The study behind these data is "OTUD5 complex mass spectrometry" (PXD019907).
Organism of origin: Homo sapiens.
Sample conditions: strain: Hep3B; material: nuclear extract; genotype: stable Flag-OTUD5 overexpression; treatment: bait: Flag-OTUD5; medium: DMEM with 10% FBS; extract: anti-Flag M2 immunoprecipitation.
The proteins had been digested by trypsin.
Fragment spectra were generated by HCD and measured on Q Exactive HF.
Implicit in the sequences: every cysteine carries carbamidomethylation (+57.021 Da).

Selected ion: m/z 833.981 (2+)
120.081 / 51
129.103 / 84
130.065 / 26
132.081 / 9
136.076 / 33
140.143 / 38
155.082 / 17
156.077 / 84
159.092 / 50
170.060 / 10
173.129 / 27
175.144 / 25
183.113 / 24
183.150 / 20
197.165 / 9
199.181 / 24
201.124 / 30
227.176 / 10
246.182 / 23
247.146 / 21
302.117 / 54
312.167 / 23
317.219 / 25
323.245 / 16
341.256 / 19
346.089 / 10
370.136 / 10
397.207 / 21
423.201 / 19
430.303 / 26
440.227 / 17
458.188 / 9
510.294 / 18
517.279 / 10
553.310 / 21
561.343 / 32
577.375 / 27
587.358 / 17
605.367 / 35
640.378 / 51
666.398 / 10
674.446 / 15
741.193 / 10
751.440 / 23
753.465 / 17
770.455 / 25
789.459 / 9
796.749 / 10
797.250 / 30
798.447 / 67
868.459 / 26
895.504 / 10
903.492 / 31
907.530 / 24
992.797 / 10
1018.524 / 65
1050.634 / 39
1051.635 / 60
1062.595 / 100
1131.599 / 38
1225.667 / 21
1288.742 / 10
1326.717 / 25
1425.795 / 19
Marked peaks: Imm-Y (136.076), y1 (156.077), y3 (312.167), b3-H2O (323.245), b3 (341.256), int PGEL (397.207), y4-NH3 (423.201), y4 (440.227), int PGELL (510.294), y5 (553.310), a5 (577.375), b5-H2O (587.358), b5 (605.367), y6 (666.398), y10 (1062.595), y11 (1225.667), y12 (1326.717), y13 (1425.795)
Possible peptides:
1) KIVTYPGELLLQGVH: high
PTMs: none; Chemical formula: C78H127N19O21; Backbone bonds with an ion: 9 of 14; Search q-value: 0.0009; Taxon: Homo sapiens; Termini: one end was not made by the enzyme; Order not fixed by the main ion series: K1-I2, P6-L9, G13-V14